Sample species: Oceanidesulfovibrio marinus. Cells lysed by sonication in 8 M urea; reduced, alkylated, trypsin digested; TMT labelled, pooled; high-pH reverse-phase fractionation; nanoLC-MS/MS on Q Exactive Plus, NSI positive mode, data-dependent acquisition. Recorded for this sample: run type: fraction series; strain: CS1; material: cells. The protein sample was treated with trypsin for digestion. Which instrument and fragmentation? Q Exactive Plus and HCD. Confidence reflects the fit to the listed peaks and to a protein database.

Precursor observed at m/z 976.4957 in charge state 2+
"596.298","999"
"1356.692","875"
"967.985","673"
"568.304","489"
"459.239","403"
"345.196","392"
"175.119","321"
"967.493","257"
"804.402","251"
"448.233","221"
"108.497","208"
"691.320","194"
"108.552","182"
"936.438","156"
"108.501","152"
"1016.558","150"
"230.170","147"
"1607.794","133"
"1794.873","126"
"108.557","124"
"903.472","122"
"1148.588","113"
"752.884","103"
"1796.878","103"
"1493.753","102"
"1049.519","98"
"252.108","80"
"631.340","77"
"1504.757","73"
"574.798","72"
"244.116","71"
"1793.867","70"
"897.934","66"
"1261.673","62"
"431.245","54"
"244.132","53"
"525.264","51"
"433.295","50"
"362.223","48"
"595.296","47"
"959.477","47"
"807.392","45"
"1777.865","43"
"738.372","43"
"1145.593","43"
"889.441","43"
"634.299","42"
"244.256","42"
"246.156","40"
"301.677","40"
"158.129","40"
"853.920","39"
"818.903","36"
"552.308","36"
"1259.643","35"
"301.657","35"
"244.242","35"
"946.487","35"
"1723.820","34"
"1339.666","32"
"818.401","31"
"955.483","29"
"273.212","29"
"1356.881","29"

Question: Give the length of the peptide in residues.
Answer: Residues: 16.

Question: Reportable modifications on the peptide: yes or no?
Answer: Yes, the peptide carries a TMT 6/10/11-plex tag on the N-terminus.

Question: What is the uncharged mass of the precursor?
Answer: The neutral mass is 1950.977 Da, from (m/z − 1.00728) × 2.

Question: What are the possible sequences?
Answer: {"(tmt)-DNHPNEIVLGGEMAAR": "99%"}

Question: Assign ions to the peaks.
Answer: 175.119 y1 | 230.170 tag ion | 246.156 y2 | 252.108 int. NH | 345.196 b1 | 431.245 a2 | 448.233 y4 | 459.239 b2 | 568.304 a3 | 574.798 b8(2+) | 596.298 b3 | 631.340 b9(2+) | 634.299 y6 | 691.320 y7 | 738.372 y14-H2O(2+) | 752.884 b12(2+) | 804.402 y8 | 807.392 b5 | 818.401 b13(2+) | 818.903 b13(2+)+i | 853.920 b14(2+) | 889.441 b15(2+) | 903.472 y9 | 936.438 b6 | 967.493 precursor-H2O(2+) | 967.985 precursor-NH3(2+) | 1016.558 y10 | 1049.519 b7 | 1145.593 y11 | 1148.588 b8 | 1259.643 y12 | 1261.673 b9 | 1339.666 y13-NH3 | 1356.692 y13 | 1493.753 y14 | 1504.757 b12 | 1607.794 y15 | 1777.865 b15

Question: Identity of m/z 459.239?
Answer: The peak at m/z 459.239 is assigned to b2, which represents the first 2 residues (DN), charge 1+.

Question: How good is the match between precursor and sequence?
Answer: Calculated m/z: 976.4965; error: -0.8 ppm.

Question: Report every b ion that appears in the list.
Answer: b1, b2, b3, b5, b6, b7, b8, b9, b12, b13, b14 and b15.

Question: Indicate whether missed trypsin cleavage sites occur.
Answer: None present.